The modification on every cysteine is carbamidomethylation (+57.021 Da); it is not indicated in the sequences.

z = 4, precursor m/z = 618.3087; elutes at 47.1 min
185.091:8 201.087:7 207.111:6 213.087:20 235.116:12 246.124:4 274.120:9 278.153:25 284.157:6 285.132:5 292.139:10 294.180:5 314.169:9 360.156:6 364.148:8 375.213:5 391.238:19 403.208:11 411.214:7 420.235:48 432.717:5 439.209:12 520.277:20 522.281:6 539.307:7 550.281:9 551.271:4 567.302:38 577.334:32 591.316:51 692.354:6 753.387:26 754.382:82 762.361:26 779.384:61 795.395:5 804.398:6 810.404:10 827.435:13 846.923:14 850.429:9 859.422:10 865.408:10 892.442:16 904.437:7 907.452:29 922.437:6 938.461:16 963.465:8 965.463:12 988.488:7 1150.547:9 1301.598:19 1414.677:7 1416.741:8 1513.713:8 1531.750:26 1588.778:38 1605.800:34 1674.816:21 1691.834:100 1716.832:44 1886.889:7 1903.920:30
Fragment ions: 1691.834 = y15 | 754.382 = y6 | 779.384 = b7 | 591.316 = y5 | 420.235 = b4 | 1716.832 = b16 | 1588.778 = b15 | 567.302 = b5 | 1903.920 = y17 | 1531.750 = b14 | 762.361 = y20 3+ | 278.153 = y2 | 1674.816 = y15-NH3 | 213.087 = PD internal | 520.277 = y4 | 391.238 = y3 | 439.209 = GPHF internal | 403.208 = b4-NH3 | 292.139 = GPH internal | 865.408 = y7-NH3 | 859.422 = b8-NH3 | 850.429 = b16-NH3 2+ | 550.281 = b5-NH3 | 314.169 = AEL internal | 364.148 = YAE internal | 1416.741 = b13 | 185.091 = SP internal | 1886.889 = y17-NH3 | 201.087 = AE internal | 539.307 = a5 | 922.437 = y8-NH3 | 360.156 = FPD internal | 284.157 = b5 2+ | 285.132 = HF internal | 432.717 = y7-H2O 2+
Shortlist:
1. KGPHFPDPLRSPSDGQYAELMK	0.99
Modifications: none | Monoisotopic mass: 2469.2111 Da | Explained intensity: 70% | Bond coverage: 12 of 21 | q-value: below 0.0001 | From protein: Uroporphyrinogen decarboxylase (SMACR_04821, A0A8S8ZYJ6) | Location: 129-150 | Organism: Sordaria macrospora | Neutral mass: 2469.206 Da | Order taken from the database: K1-G2, P3-H4, P6-D7, P8-S13, M21-K22

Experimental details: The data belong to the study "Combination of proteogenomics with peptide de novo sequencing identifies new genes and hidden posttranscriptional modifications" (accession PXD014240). Source species: Sordaria macrospora. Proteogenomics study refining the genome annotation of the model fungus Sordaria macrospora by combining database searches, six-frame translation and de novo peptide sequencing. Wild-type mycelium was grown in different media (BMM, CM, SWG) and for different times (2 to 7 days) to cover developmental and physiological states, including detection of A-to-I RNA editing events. Recorded for this sample: strain: R19027 (wild type); genotype: wild type; genome: PRJNA391581; material: mycelium; time: 7 days; medium: BMM liquid medium; method: trypsin digestion, pH 8. The enzyme used for digestion was trypsin.